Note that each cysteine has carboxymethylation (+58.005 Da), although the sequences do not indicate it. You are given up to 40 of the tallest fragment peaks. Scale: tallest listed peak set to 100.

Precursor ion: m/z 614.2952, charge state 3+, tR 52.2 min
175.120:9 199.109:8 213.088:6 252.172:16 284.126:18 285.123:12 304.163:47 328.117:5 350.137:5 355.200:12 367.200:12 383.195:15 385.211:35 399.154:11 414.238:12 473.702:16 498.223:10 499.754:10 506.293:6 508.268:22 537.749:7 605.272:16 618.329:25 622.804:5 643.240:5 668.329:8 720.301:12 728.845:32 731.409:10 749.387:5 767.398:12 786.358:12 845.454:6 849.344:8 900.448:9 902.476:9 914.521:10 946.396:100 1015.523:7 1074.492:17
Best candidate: [Formyl]-IKDPDAVKPEDWDER, probable
Modifications: formylation on the N-terminus; Elemental formula: C80H121N21O29; Matched intensity: 75%; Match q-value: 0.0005; Protein match: Calreticulin (CALR, P28491); Protein positions: 208-222; Precursor neutral mass: 1839.864 Da
Peak labels:
175.120,y1
304.163,y2
605.272,y4
720.301,y5
849.344,y6
946.396,y7
473.702,y7²⁺
1074.492,y8
537.749,y8²⁺
622.804,y10²⁺
728.845,y12²⁺
786.358,y13²⁺
385.211,b3
668.329,b6
767.398,b7
252.172,b2-H2O
367.200,b3-H2O
749.387,b7-H2O
213.088,int(DP)
284.126,int(PDA)
328.117,int(DPD)
355.200,int(KPE)
383.195,int(PDAV)
399.154,int(DPDA)
414.238,int(DAVK)
643.240,int(PEDWD)

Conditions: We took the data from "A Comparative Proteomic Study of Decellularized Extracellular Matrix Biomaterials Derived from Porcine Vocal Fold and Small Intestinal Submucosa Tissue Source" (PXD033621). Species: Sus scrofa. The sample: material: vocal fold; treatment: decellularized. Digestion enzyme: trypsin. Tandem mass spectra were obtained on Orbitrap Fusion.